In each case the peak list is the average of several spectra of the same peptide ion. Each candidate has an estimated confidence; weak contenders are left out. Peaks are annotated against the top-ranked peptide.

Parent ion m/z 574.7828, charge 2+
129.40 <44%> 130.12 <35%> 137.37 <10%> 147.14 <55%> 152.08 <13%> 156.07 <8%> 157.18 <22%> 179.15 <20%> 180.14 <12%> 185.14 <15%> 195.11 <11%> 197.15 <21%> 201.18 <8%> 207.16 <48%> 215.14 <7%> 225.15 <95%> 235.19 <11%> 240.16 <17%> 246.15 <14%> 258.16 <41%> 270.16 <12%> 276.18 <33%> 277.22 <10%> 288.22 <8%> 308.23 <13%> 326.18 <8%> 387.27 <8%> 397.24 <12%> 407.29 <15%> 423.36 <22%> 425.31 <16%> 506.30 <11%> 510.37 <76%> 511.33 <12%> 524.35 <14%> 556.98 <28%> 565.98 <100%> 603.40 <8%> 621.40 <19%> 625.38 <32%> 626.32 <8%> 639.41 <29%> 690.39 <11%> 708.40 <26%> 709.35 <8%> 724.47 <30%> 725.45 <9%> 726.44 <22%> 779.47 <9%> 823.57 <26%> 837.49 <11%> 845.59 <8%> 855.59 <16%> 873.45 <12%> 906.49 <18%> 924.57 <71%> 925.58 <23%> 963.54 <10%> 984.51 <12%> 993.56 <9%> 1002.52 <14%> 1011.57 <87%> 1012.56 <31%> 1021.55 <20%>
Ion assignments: y1 = 147.14, y2 = 276.18, y3 = 423.36, y4 = 510.37, y5 = 625.38, y6 = 724.47, y7 = 823.57, y8 = 924.57, y9 = 1011.57, b2 = 225.15, b3 = 326.18, b4 = 425.31, b5 = 524.35, b6 = 639.41, b7 = 726.44, b8 = 873.45, b9 = 1002.52, y9-18 = 993.56, b2-18 = 207.16, b3-18 = 308.23, b4-18 = 407.29, b6-18 = 621.40, b7-18 = 708.40, b8-18 = 855.59, b9-18 = 984.51, a2 = 197.15, a4 = 397.24, a8 = 845.59, y9^2 or b5-18 = 506.30, parent-18^2 = 565.98, y4+i = 511.33, y5+i = 626.32, b7-18+i = 709.35, y6+i = 725.45, y8+i = 925.58, y9+i = 1012.56
Proposed sequence: HSTVVDSFEK, probability 99%
Theoretical neutral mass: 1147.5510 Da
Matched intensity: 70%

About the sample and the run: The sample was taken from Zea mays. Fragmented using HCD. The fragment scans are low resolution (about ±0.5 m/z).